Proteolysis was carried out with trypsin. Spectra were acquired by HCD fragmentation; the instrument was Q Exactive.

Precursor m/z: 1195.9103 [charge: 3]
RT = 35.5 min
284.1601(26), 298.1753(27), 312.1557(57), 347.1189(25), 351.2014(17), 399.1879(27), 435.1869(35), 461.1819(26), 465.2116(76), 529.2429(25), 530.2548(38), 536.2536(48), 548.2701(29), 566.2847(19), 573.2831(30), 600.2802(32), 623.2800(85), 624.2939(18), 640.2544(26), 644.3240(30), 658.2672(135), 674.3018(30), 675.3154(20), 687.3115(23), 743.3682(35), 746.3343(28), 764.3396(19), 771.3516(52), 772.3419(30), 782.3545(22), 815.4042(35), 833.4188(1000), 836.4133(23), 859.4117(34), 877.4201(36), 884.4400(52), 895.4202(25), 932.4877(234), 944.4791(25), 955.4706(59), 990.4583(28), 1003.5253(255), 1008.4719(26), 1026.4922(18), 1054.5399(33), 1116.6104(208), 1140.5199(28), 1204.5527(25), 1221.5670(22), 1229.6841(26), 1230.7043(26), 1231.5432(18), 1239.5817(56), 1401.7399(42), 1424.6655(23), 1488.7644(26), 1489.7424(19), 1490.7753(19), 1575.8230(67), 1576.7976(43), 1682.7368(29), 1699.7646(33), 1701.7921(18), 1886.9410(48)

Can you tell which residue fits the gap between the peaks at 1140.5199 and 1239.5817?
It works out to 99.0618, which fits valine (V) (residue mass 99.0684).

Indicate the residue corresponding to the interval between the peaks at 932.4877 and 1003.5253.
The residue matching the gap of 71.0376 is alanine (A), residue mass 71.0371.

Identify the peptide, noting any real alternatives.
YSTTITDLMNVNAM[+15.9949]GAPDVSSGDILAVPLSAC[+57.0215]ASK (99%)

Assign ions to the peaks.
[(298.1753, "int. PLS"), (312.1557, "int. PDV"), (347.1189, "int. SSGD"), (399.1879, "int. PDVS"), (435.1869, "b4-18"), (465.2116, "y4"), (529.2429, "int. PLSAC[+57.0215]"), (536.2536, "y5"), (548.2701, "b5-18"), (566.2847, "b5"), (600.2802, "int. PLSAC[+57.0215]A"), (623.2800, "y6"), (764.3396, "b7-18"), (782.3545, "b7"), (815.4042, "y8-18"), (833.4188, "y8"), (877.4201, "b8-18"), (932.4877, "y9"), (1003.5253, "y10"), (1008.4719, "b9-18"), (1026.4922, "b9"), (1116.6104, "y11"), (1140.5199, "b10"), (1221.5670, "b11-18"), (1229.6841, "y12"), (1239.5817, "b11"), (1401.7399, "y14"), (1424.6655, "b13"), (1488.7644, "y15"), (1575.8230, "y16"), (1682.7368, "b16-17"), (1699.7646, "b16"), (1886.9410, "y19")]

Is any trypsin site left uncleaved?
No site was missed.

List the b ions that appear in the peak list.
b5, b7, b9, b10, b11, b13 and b16.